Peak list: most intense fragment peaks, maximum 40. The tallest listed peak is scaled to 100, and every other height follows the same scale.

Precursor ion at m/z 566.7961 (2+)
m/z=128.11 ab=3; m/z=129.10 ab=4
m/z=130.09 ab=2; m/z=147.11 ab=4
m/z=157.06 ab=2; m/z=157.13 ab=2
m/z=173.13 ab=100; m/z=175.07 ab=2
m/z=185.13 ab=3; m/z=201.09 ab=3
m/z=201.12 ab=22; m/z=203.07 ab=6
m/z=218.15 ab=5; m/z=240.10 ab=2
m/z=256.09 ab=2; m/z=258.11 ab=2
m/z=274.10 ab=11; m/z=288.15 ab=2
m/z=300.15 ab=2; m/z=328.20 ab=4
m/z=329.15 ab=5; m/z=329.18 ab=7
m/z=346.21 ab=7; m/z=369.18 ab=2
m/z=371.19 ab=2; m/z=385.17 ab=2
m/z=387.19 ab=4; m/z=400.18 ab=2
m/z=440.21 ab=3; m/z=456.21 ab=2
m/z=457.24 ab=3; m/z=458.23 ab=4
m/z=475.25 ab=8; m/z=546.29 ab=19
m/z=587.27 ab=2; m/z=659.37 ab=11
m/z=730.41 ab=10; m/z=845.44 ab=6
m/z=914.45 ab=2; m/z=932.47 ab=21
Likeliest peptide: SLSDALAEQAK, 0.99
Modifications: none
Chemical formula: C47H81N13O19
Calculated mass: 1131.5772 Da
Cleavages seen: 9 of 10
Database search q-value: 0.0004
Measured neutral mass: 1131.578 Da
Residues whose order the peaks leave open: S1-L2
Peak labels: 129.10 y1-H2O | 130.09 y1-NH3 | 147.11 y1 | 157.13 internal AL-CO | 173.13 a2 | 175.07 internal SD-CO | 185.13 internal AL | 201.09 internal AE | 201.12 b2 | 203.07 internal SD | 218.15 y2 | 240.10 internal EQ-H2O | 256.09 internal SDA-H2O | 258.11 internal EQ | 274.10 internal SDA | 288.15 b3 | 300.15 internal DAL | 328.20 y3-H2O | 329.15 internal AEQ | 329.18 y3-NH3 | 346.21 y3 | 371.19 internal DALA | 385.17 b4-H2O | 387.19 internal LSDA | 400.18 internal AEQA | 456.21 b5-H2O | 457.24 y4-H2O | 458.23 y4-NH3 | 475.25 y4 | 546.29 y5 | 659.37 y6 | 730.41 y7 | 845.44 y8 | 914.45 y9-H2O | 932.47 y9

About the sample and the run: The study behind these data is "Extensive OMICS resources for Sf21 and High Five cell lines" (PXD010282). The study covers Spodoptera frugiperda and Trichoplusia ni. Recorded for this sample: strain: Sf21; material: cells; extract: tryptic peptides, high pH reversed-phase prefractionated; method: MaxQuant Andromeda peak list, HCD FTMS. The digesting enzyme was trypsin. Where isotope peaks gave a fragment's charge, it was converted to its singly charged m/z.